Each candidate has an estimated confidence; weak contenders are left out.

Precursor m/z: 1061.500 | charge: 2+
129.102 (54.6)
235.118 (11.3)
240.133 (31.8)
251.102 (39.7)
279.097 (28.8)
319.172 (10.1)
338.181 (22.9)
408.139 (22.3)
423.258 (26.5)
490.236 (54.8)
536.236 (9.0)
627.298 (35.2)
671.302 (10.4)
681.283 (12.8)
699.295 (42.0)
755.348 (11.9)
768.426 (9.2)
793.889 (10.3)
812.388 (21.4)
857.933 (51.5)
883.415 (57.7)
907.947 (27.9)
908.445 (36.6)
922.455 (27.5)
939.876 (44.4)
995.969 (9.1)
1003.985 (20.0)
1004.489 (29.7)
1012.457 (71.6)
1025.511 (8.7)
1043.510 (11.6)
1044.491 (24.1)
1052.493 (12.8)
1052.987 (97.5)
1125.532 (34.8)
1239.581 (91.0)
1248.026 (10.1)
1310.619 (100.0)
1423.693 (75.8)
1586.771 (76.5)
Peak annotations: 251.102 a2, 279.097 b2, 319.172 y3, 408.139 b3, 490.236 y5, 536.236 b4, 627.298 y6, 671.302 a5, 681.283 b5-H2O, 699.295 b5, 755.348 y7, 793.889 y14^2+, 812.388 b6, 857.933 y15^2+, 883.415 b7, 922.455 y16^2+, 1003.985 y17^2+, 1004.489 y17^2+ iso1, 1012.457 y9, 1052.493 p-H2O^2+, 1052.987 p-NH3^2+, 1125.532 y10, 1239.581 b10, 1310.619 y12, 1423.693 y13, 1586.771 y14
Proposed peptide: DYEKYLANIEQQHGNSGR [very high]
Elemental formula: C90H136N28O32
Intensity explained: 76%
Protein match: Nuclear pore complex protein Nup50 (NUP50, Q9UKX7)

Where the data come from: The analysed material came from Homo sapiens. The protease used was trypsin. Fragmentation was carried out by HCD.